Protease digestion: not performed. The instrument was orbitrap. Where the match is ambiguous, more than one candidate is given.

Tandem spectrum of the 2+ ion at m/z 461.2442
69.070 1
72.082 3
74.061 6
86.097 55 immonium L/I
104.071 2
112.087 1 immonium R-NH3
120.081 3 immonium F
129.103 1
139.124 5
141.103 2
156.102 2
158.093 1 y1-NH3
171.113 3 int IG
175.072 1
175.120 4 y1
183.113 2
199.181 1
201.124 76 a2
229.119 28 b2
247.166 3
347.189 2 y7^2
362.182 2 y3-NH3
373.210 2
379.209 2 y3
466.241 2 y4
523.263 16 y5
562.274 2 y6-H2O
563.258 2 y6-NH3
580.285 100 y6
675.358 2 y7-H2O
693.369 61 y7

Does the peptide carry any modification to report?
No, none to report.

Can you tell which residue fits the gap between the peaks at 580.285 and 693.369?
A residue mass of 113.084, that of leucine or isoleucine (L/I), matches the observed gap of 113.084.

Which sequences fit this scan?
DIIGGSFGR
Probability: 99%

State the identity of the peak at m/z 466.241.
That peak, m/z 466.241, is y4: the last 4 residues (SFGR), charge 1+.

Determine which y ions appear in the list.
y1, y3, y4, y5, y6 and y7.

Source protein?
Cytoplasmic dynein 2 heavy chain 1 (DYNC2H1, Q8NCM8), residues 253 to 261.

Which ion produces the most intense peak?
m/z 580.285 corresponds to y6, i.e. the last 6 residues (GGSFGR), charge 1+.